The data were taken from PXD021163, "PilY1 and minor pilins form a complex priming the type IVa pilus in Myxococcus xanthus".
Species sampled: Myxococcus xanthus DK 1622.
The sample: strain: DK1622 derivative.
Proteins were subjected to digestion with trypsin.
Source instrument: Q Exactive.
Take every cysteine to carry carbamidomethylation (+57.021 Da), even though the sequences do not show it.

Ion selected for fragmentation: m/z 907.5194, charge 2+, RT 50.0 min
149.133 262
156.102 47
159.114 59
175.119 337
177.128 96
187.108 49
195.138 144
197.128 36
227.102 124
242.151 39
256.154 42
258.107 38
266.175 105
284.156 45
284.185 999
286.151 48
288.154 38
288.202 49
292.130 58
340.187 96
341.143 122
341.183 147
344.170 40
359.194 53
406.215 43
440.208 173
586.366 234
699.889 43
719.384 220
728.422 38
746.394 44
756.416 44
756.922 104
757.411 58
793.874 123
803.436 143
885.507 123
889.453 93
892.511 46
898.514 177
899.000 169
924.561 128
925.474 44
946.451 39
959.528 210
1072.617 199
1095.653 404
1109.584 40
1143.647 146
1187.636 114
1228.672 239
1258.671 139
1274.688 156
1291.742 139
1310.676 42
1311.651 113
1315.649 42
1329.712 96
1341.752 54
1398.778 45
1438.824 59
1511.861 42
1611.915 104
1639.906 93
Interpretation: SVTAFGRPVALELGLGAR, probability 0.99
Modified residues: none; Formula: C81H136N24O23; Share of listed intensity explained: 37%; Backbone bonds with an ion: 9 of 17; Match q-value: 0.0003; Protein match: TonB-dependent receptor (MXAN_7331, Q1CVX9); Location: 453-470; Organism: Myxococcus xanthus; Residues the ladder does not order: S1-V2, F5-R7, P8-E12, G16-A17
Annotated peaks:
149.133 262 ?
156.102 47 ?
159.114 59 a2
175.119 337 y1
177.128 96 ?
187.108 49 b2
195.138 144 ?
197.128 36 ?
227.102 124 ?
242.151 39 LGA internal
256.154 42 ?
258.107 38 ?
266.175 105 ?
284.156 45 ?
284.185 999 ?
286.151 48 y3-NH3
288.154 38 b3
288.202 49 ?
292.130 58 ?
340.187 96 ?
341.143 122 ?
341.183 147 b4-H2O
344.170 40 ?
359.194 53 b4
406.215 43 ?
440.208 173 ?
586.366 234 y6
699.889 43 b14++
719.384 220 b7
728.422 38 y14++
746.394 44 ?
756.416 44 ?
756.922 104 ?
757.411 58 ?
793.874 123 ?
803.436 143 ?
885.507 123 ?
889.453 93 ?
892.511 46 ?
898.514 177 parent-H2O++
899.000 169 parent-NH3++
924.561 128 ?
925.474 44 ?
946.451 39 ?
959.528 210 ?
1072.617 199 ?
1095.653 404 y11
1109.584 40 ?
1143.647 146 ?
1187.636 114 ?
1228.672 239 b12
1258.671 139 ?
1274.688 156 ?
1291.742 139 y13-NH3
1310.676 42 ?
1311.651 113 ?
1315.649 42 ?
1329.712 96 ?
1341.752 54 b13
1398.778 45 b14
1438.824 59 y14-NH3
1511.861 42 b15
1611.915 104 a17
1639.906 93 b17